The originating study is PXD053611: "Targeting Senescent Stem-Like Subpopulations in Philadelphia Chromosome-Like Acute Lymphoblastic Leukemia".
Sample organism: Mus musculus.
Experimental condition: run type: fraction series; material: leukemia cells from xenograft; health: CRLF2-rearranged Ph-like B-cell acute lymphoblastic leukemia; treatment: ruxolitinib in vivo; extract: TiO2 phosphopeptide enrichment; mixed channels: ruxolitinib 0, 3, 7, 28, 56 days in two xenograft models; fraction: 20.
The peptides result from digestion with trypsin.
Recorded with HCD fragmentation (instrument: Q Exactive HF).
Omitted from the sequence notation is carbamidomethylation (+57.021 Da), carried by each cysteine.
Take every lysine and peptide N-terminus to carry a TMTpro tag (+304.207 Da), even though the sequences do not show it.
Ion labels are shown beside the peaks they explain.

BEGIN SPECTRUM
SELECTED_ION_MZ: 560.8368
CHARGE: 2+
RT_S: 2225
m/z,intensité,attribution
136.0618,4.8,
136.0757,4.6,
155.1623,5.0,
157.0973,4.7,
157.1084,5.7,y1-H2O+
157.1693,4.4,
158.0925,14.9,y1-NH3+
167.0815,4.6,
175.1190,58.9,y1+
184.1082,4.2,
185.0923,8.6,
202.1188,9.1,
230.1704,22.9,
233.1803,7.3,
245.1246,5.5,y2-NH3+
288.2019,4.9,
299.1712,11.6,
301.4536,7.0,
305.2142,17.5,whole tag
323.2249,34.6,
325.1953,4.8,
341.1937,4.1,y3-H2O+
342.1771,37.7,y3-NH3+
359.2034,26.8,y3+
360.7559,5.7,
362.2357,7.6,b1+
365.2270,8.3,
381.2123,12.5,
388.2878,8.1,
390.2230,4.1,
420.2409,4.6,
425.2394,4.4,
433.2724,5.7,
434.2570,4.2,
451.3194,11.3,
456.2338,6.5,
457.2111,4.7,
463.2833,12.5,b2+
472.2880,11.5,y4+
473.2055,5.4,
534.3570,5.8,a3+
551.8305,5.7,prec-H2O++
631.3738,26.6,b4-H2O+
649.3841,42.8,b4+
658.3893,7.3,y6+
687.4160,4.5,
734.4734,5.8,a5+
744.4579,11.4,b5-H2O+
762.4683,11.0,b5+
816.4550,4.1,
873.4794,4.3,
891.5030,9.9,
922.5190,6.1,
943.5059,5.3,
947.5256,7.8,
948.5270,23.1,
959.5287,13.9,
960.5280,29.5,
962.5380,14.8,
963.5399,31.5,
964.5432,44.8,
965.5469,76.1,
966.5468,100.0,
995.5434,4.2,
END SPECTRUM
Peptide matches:
  GTVSLPSR | 0.98
Modifications: only the fixed ones
Formula: C42[13C]7H86N12[15N]2O15
Intensity explained: 34%
Protein: Heme A synthase COX15 (Cox15, Q8BJ03)
Location: 59-66
Protein's organism: Mus musculus
Neutral mass: 1119.659 Da
Stretches of unproven order: V3-S4, P6-S7